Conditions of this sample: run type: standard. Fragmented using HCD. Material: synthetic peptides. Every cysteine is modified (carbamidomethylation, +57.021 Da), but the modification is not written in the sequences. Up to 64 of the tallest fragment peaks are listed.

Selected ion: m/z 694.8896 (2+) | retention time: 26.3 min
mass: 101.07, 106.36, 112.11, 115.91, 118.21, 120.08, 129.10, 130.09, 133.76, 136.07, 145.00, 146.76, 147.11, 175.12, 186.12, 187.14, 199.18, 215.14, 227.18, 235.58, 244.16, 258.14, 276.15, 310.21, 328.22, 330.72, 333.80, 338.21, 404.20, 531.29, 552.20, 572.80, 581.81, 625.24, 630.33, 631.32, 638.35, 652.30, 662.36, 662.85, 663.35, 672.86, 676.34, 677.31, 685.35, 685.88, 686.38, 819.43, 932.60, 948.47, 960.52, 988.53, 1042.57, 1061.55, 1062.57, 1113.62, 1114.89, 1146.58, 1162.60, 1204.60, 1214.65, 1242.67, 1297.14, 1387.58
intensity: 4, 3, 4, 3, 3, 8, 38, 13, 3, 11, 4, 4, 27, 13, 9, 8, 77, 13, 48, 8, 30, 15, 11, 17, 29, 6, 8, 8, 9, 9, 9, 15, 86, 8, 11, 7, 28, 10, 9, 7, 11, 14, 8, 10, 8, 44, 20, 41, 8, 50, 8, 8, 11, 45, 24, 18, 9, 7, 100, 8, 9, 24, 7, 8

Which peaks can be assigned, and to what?
y1 +K (147.11) | y2 +E (276.15) | y8 (819.43) | y9 +E (948.47) | y10 +L (1061.55) | y10++ (531.29) | y11 +T (1162.60) | y11++ (581.81) | y12++ +L (638.35) | b2 +LL (227.18) | b3 +T (328.22) | b11 (1113.62) | b12 +E (1242.67) | y1-H2O (129.10) | y1-NH3 (130.09) | y2-H2O (258.14) | y11-H2O++ (572.80) | b3-H2O (310.21) | a2 (199.18) | p-H2O++ (685.88) | p-NH3++ (686.38) | internal LT-CO (187.14) | internal LT (215.14)

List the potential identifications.
  LLTLEGRTGTAEK (prob. 0.99)

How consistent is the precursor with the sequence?
Error -1.8 ppm vs. calculated m/z 694.8908.

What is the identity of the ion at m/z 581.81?
At m/z 581.81: y11++, corresponding to the last 11 residues (TLEGRTGTAEK), charge 2+.

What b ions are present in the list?
b2, b3, b11 and b12.

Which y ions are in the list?
y1, y2, y8, y9, y10, y11 and y12.